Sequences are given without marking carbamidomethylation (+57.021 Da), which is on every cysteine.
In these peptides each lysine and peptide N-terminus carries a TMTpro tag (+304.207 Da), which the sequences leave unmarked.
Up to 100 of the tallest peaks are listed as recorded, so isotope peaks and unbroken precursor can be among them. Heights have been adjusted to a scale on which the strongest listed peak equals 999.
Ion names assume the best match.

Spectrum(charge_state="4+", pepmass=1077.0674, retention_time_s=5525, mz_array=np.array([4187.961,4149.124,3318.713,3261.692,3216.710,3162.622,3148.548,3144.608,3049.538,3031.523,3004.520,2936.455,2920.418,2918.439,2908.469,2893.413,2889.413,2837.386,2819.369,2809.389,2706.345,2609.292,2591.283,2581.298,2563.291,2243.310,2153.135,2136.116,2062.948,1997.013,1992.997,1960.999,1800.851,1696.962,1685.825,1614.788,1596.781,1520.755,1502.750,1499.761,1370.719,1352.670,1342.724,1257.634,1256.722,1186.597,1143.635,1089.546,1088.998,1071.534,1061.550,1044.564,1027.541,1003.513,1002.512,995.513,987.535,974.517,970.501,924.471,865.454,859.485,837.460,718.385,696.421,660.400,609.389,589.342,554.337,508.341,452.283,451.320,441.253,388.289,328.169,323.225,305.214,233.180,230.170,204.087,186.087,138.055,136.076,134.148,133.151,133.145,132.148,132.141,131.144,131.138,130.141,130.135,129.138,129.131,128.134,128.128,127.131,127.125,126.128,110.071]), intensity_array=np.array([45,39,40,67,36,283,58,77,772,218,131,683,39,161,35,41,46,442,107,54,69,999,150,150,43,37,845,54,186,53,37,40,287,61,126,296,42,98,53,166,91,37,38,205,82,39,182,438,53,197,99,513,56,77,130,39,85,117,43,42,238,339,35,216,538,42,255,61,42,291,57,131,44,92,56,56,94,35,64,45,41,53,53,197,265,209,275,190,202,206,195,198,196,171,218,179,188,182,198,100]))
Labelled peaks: 451.320: y1 | 508.341: y2 | 609.389: y3 | 696.421: y4 | 859.485: y5 | 987.535: y6 | 1044.564: y7 | 1143.635: y8 | 1256.722: y9 | 1696.962: y13 | 2243.310: y15 | 3216.710: y24 | 452.283: b1 | 589.342: b2 | 718.385: b3 | 865.454: b4 | 1002.512: b5 | 1089.546: b6 | 1186.597: b7 | 1257.634: b8 | 1370.719: b9 | 1499.761: b10 | 1614.788: b11 | 1685.825: b12 | 1800.851: b13 | 2062.948: b15 | 1088.998: b16++ | 2609.292: b17 | 2706.345: b18 | 2837.386: b19 | 2936.455: b20 | 3049.538: b21 | 3162.622: b22 | 3261.692: b23 | 3318.713: b24 | 1027.541: y7-NH3 | 1071.534: b6-H2O | 1596.781: b11-H2O | 2591.283: b17-H2O | 2819.369: b19-H2O | 2918.439: b20-H2O | 3031.523: b21-H2O | 3144.608: b22-H2O | 837.460: a4 | 974.517: a5 | 1061.550: a6 | 1342.724: a9 | 2581.298: a17 | 2809.389: a19 | 2908.469: a20 | 2153.135: precursor++ | 186.087: internal GQ | 328.169: internal PMV | 441.253: internal PMVL | 554.337: internal PMVLL | 110.071: imm. H | 136.076: imm. Y | 305.214: whole tag | 126.128: reporter | 127.125: reporter | 127.131: reporter | 128.128: reporter | 128.134: reporter | 129.131: reporter | 129.138: reporter | 130.135: reporter | 130.141: reporter | 131.138: reporter | 131.144: reporter | 132.141: reporter | 132.148: reporter | 133.145: reporter | 133.151: reporter | 134.148: reporter | 1003.513: b5 M+1
Peptide: FHEFHSPALEDADFDNKPMVLLVGQYSTGK - near certain
PTMs: only the fixed ones
Formula: C178[13C]21H301N41[15N]6O56S
Calculated mass: 4304.2398 Da
Mass error: +0.2 ppm
Matched intensity: 92%
Measured neutral mass: 4304.240 Da
Residues whose order the peaks leave open: F14-D15

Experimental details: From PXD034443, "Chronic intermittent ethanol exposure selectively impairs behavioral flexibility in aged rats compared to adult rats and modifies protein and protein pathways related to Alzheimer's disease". The sample was taken from Rattus norvegicus. Experimental condition: material: hippocampus; time: young adult (8 weeks old at start); tmt mix: ethanol gavage and water gavage rats; fraction: 9. Protein digestion was performed with trypsin. Instrument: Q Exactive HF.